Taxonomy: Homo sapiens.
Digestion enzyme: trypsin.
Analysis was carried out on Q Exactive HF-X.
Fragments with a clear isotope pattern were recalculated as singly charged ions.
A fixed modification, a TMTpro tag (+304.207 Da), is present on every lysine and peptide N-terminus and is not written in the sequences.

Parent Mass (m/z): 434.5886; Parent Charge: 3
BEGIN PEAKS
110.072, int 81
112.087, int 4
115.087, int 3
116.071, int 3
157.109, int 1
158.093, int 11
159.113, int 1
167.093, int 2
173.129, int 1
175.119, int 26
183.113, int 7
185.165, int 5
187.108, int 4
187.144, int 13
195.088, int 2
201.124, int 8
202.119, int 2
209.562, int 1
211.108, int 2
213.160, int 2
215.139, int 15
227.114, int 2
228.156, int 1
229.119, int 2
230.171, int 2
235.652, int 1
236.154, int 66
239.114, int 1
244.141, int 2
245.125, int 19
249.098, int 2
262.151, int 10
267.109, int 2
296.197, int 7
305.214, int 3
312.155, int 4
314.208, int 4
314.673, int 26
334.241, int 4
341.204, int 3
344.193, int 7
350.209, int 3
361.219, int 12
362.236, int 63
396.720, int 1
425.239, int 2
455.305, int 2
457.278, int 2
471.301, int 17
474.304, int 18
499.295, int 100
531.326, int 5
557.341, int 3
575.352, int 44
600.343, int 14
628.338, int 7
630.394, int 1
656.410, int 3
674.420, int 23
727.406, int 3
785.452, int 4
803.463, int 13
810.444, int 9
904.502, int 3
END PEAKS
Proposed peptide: GHEVTLVSR (99%)
Formula: C50[13C]7H97N15[15N]2O17; Calculated monoisotopic mass: 1300.7424 Da; Error: +1.2 ppm; Cleavages seen: 8 of 8; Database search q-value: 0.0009; Protein match: Epimerase family protein SDR39U1 (SDR39U1, Q9NRG7); Organism: Homo sapiens; Observed mass: 1300.744 Da
Peak labels: {"175.119": "y(1)", "262.151": "y(2)", "361.219": "y(3)", "474.304": "y(4)", "575.352": "y(5)", "674.420": "y(6)", "803.463": "y(7)", "362.236": "b(1)", "499.295": "b(2)", "628.338": "b(3)", "314.673": "b(3)++", "727.406": "b(4)", "157.109": "y(1)-H2O", "158.093": "y(1)-NH3", "244.141": "y(2)-H2O", "245.125": "y(2)-NH3", "344.193": "y(3)-NH3", "457.278": "y(4)-NH3", "557.341": "y(5)-H2O", "656.410": "y(6)-H2O", "785.452": "y(7)-H2O", "810.444": "b(5)-H2O", "334.241": "a(1)", "471.301": "a(2)", "600.343": "a(3)", "159.113": "int(VS-CO)", "173.129": "int(VT-CO)", "183.113": "int(VT-H2O)", "185.165": "int(LV-CO)", "187.108": "int(VS)", "187.144": "int(TL-CO)", "201.124": "int(VT)", "211.108": "int(EV-H2O)", "213.160": "int(LV)", "215.139": "int(TL)", "229.119": "int(EV)", "239.114": "int(HE-CO)", "249.098": "int(HE-H2O)", "267.109": "int(HE)", "296.197": "int(VTL-H2O)", "314.208": "int(VTL)", "110.072": "immonium H", "112.087": "immonium R-NH3", "305.214": "cleaved tag"}